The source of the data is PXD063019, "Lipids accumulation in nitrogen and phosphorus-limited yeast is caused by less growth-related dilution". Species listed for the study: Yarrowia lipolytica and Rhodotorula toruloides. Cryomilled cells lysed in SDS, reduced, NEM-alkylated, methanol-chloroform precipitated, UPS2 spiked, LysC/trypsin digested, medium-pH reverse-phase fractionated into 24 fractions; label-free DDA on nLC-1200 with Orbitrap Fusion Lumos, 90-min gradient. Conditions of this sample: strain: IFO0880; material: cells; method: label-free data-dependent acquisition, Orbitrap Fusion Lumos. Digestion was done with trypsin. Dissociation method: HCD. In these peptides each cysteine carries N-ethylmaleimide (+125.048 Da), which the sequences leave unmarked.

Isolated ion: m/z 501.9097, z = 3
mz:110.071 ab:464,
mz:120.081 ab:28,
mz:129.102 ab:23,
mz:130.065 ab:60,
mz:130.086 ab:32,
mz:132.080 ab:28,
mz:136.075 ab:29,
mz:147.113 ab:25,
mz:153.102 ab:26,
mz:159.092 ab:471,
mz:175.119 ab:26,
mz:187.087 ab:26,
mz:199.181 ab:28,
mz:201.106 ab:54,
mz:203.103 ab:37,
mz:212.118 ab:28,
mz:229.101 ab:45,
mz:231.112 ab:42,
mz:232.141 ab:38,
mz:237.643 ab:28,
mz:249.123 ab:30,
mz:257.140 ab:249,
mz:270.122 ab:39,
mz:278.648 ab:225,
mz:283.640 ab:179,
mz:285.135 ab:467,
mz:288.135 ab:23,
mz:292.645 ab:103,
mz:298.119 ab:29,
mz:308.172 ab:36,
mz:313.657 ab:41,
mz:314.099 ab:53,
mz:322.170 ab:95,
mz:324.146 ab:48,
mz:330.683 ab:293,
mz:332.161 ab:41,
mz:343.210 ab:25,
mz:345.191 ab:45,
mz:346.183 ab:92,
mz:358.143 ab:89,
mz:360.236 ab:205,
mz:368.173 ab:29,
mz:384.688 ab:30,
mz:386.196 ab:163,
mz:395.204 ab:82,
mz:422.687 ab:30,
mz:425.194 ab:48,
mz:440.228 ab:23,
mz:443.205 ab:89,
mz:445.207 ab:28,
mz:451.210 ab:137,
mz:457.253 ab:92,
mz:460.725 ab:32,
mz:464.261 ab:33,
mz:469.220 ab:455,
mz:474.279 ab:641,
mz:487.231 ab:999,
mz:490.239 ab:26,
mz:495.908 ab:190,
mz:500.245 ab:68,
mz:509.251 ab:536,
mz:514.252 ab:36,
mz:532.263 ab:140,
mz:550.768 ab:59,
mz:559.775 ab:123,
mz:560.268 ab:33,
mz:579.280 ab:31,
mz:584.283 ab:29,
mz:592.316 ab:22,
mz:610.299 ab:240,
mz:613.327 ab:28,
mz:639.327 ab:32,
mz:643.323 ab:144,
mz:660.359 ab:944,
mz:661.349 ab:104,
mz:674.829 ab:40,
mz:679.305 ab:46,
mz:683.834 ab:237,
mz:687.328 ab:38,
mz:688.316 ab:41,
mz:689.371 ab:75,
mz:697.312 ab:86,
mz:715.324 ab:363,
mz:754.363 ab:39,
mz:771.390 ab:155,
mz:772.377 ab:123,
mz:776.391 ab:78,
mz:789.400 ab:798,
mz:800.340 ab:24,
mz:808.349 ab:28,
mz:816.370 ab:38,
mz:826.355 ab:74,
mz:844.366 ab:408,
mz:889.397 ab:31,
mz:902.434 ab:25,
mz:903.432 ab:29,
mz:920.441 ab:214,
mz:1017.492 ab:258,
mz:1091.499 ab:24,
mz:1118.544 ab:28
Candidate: HFTTPMEWNGRK
Probability correct: 99%
Formula: C67H98N20O18S | Monoisotopic mass: 1502.7089 Da | Precursor error: -1.1 ppm | Intensity explained: 83% | Bonds covered: 10 of 11 | Observed mass: 1502.707 Da | Residues the ladder does not order: G10-R11
Ions assigned: 110.07: imm H; 120.08: imm F; 129.10: y_1-18; 130.09: y_1-17; 147.11: y_1; 159.09: imm W; 201.11: int PM-28; 203.10: int TT; 229.10: int PM; 231.11: int FT-18; 237.64: y_4^2; 249.12: int FT; 257.14: a_2; 283.64: b_5-18^2; 285.14: b_2; 292.65: b_5^2; 322.17: y_5-17^2; 330.68: y_5^2; 343.21: y_3-17; 358.14: int PME; 360.24: y_3; 368.17: b_3-18; 386.20: y_6-18^2; 395.20: y_6^2; 422.69: b_7^2; 457.25: y_4-17; 460.73: y_7^2; 469.22: b_4-18; 474.28: y_4; 487.23: b_4; 495.91: precursor-18^3; 500.25: y_8-18^2; 509.25: y_8^2; 514.25: int WNGR; 550.77: y_9-18^2; 559.78: y_9^2; 584.28: b_5; 610.30: y_10^2; 660.36: y_5; 674.83: y_11-18^2; 679.31: b_11^2; 683.83: y_11^2; 687.33: a_6; 697.31: b_6-18; 715.32: b_6; 771.39: y_6-18; 772.38: y_6-17; 789.40: y_6; 816.37: a_7; 826.36: b_7-18; 844.37: b_7; 902.43: y_7-18; 903.43: y_7-18 iso1; 920.44: y_7; 1017.49: y_8; 1118.54: y_9